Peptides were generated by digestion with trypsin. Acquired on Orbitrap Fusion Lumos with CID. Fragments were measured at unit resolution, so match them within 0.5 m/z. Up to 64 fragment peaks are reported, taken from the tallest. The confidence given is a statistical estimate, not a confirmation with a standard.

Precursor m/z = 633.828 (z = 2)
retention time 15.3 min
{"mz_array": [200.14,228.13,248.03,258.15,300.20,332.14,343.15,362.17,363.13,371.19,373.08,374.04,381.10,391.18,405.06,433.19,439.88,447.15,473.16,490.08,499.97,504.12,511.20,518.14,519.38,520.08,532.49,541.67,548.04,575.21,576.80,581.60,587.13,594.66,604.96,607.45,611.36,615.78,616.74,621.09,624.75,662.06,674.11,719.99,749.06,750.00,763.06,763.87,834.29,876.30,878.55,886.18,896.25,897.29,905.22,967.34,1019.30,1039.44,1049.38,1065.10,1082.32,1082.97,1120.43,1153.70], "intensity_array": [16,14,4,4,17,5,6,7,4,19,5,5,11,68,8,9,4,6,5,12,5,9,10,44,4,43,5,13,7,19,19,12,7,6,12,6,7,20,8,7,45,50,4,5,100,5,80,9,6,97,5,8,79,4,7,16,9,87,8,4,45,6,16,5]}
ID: NLYITSGHYAK [very strong, 99%]
Mods: none | Molecular formula: C58H87N15O17 | Theoretical neutral mass: 1265.6404 Da | Bonds covered: 10 of 10 | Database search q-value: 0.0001 | Observed mass: 1265.641 Da | Residues whose order the peaks leave open: none
Fragment annotation:
200.14	a2 or y2-H2O
228.13	b2
373.08	b3-H2O
381.10	y3
391.18	b3
504.12	b4
511.20	y9-H2O 2+
518.14	y4
520.08	y9 2+
575.21	y5
576.80	y10 2+
587.13	b5-H2O
624.75	precursor-H2O 2+
662.06	y6
674.11	b6-H2O
749.06	b7
750.00	b7 isotope
763.06	y7
763.87	y7 isotope
876.30	y8
886.18	b8
1039.44	y9
1049.38	b9
1120.43	b10